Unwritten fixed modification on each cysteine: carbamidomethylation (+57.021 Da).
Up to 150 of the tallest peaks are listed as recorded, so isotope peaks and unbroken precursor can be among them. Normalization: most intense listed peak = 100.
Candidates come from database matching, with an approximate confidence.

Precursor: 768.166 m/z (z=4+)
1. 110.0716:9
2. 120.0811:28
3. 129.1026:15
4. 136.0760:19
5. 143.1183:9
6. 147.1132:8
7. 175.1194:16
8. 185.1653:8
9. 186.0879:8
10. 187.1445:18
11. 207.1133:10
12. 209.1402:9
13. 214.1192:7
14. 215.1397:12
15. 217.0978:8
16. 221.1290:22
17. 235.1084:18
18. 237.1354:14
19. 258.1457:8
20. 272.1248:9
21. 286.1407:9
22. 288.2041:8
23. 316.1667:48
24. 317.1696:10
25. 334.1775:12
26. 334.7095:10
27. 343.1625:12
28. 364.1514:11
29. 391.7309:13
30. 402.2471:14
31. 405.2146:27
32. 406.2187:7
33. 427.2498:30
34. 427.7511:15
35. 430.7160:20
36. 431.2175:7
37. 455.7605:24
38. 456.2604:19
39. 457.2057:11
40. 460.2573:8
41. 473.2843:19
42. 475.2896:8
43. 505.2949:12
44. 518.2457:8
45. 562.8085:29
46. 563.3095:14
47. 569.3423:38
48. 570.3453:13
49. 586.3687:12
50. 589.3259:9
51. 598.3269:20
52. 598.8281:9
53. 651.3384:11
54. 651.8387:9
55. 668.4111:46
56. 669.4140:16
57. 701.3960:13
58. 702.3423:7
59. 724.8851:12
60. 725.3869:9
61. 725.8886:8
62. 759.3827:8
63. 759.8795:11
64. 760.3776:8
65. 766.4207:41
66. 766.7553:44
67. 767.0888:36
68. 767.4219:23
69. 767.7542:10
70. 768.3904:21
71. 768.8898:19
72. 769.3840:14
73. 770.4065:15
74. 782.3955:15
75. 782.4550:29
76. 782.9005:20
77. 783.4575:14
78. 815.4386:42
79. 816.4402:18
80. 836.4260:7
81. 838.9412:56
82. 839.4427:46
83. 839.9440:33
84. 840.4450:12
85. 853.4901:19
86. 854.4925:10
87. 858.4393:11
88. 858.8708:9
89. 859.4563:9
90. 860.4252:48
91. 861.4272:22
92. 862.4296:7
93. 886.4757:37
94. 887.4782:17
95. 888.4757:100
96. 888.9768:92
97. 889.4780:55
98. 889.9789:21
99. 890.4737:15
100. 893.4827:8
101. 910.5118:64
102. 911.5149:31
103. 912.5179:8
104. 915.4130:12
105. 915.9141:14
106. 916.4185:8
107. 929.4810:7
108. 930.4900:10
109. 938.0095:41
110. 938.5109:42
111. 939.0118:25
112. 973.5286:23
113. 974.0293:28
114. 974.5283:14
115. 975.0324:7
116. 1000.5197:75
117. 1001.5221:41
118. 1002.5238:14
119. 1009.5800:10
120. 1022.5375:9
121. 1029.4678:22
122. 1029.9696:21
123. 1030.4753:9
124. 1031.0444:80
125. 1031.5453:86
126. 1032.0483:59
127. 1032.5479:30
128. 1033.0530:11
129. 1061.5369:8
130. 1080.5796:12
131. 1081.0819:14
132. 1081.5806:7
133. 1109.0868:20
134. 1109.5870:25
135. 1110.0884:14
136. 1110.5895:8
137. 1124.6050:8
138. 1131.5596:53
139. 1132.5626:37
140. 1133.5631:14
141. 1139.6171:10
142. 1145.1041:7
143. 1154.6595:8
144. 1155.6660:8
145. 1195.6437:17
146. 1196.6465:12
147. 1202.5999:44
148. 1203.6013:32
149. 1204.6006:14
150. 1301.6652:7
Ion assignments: 110.0716 = immonium H; 120.0811 = b2-NH3^2; 129.1026 = y1-H2O; 147.1132 = y1; 186.0879 = int NA; 187.1445 = int TL-CO; 214.1192 = int VN; 215.1397 = int TL; 272.1248 = int GVD; 286.1407 = int VDA; 334.7095 = b6^2; 343.1625 = int AGVD; 391.7309 = b7^2; 427.2498 = b8^2; 427.7511 = b8^2 isotope; 455.7605 = b9^2; 456.2604 = b9^2 isotope; 475.2896 = y4; 505.2949 = b10^2; 562.8085 = b11^2; 563.3095 = b11^2 isotope; 569.3423 = b5; 570.3453 = b5 isotope; 589.3259 = b12-H2O^2; 598.3269 = b12^2; 598.8281 = b12^2 isotope; 668.4111 = b6; 669.4140 = b6 isotope; 724.8851 = y14^2; 725.3869 = y14^2 isotope; 725.8886 = y14^2 2nd isotope; 782.3955 = y15^2; 782.4550 = b7; 782.9005 = y15^2 isotope; 783.4575 = b7 isotope; 838.9412 = y16^2; 839.4427 = y16^2 isotope; 839.9440 = y16^2 2nd isotope; 840.4450 = y16^2 3rd isotope; 853.4901 = b8; 854.4925 = b8 isotope; 888.4757 = y17^2; 888.9768 = y17^2 isotope; 889.4780 = y17^2 2nd isotope; 889.9789 = y17^2 3rd isotope; 893.4827 = b9-NH3; 910.5118 = b9; 911.5149 = b9 isotope; 912.5179 = b9 2nd isotope; 938.0095 = y18^2; 938.5109 = y18^2 isotope; 939.0118 = y18^2 2nd isotope; 973.5286 = y19^2; 974.0293 = y19^2 isotope; 974.5283 = y19^2 2nd isotope; 975.0324 = y19^2 3rd isotope; 1009.5800 = b10; 1022.5375 = y20-NH3^2; 1031.0444 = y20^2; 1031.5453 = y20^2 isotope; 1032.0483 = y20^2 2nd isotope; 1032.5479 = y20^2 3rd isotope; 1080.5796 = y21^2; 1081.0819 = y21^2 isotope; 1081.5806 = y21^2 2nd isotope; 1109.0868 = y22^2; 1109.5870 = y22^2 isotope; 1110.0884 = y22^2 2nd isotope; 1110.5895 = y22^2 3rd isotope; 1124.6050 = b11; 1139.6171 = y11; 1195.6437 = b12; 1196.6465 = b12 isotope
Candidate sequences:
* RVEALVNAGVDAVVIDTAHGHSANVVNTLK, 99%
Modified residues: none
Chemical formula: C132H221N41O43
Calculated monoisotopic mass: 3068.6367 Da
Neutral mass: 3068.635 Da
Apparently also in the isolation window: FSVAMNANDLANLR/2 at m/z 768.39, with 175.1194 = y1; 235.1084 = b2; 288.2041 = y2; 334.1775 = b3; 402.2471 = y3; 405.2146 = b4; 473.2843 = y4; 586.3687 = y5; 701.3960 = y6; 815.4386 = y7; 886.4757 = y8; 1000.5197 = y9; 1131.5596 = y10; 1202.5999 = y11; 1301.6652 = y12

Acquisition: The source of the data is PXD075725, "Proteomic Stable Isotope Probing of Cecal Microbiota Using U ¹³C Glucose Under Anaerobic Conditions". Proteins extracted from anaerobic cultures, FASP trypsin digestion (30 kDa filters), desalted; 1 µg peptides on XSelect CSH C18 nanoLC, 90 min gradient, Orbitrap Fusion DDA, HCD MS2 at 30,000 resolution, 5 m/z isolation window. Conditions of this sample: organism: mouse cecal microbiota; treatment: 100% U-13C glucose labelling; medium: deoxygenated M9 medium with 0.3 g/L sodium thioglycolate; setting: anaerobic incubation. Peptides were produced with trypsin as the protease. The mass spectrometer used was Orbitrap Fusion Lumos, with HCD as the fragmentation method.